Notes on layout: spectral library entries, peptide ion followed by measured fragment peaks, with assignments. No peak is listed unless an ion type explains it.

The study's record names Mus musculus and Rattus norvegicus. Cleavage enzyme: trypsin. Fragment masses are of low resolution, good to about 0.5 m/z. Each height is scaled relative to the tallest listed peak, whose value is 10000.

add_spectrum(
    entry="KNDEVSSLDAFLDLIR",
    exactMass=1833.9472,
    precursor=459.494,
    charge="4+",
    m_z=np.array([175.05, 201.11, 288.11, 337.13, 401.35, 424.31, 428.40, 487.14, 494.75, 498.31, 516.30, 530.27, 538.27, 581.78, 594.73, 603.78, 625.34, 629.38, 717.86, 776.44, 1075.57]),
    rel_int=np.array([1562, 454, 1782, 612, 1993, 999, 1895, 2568, 325, 672, 10000, 1406, 619, 795, 1219, 4380, 3428, 1603, 1001, 343, 275]),
    annotation=["y1", "y3(2+)", "y2", "b6(2+)", "y3", "y7(2+)", "b8-H2O(2+)", "b4", "b9(2+)", "y4-H2O", "y4", "b10(2+)", "y9(2+)", "y10(2+)", "b11-H2O(2+)", "b11(2+)", "y11(2+)", "y5", "b13(2+)", "y6", "y9"]
)
Estimated probability: 99%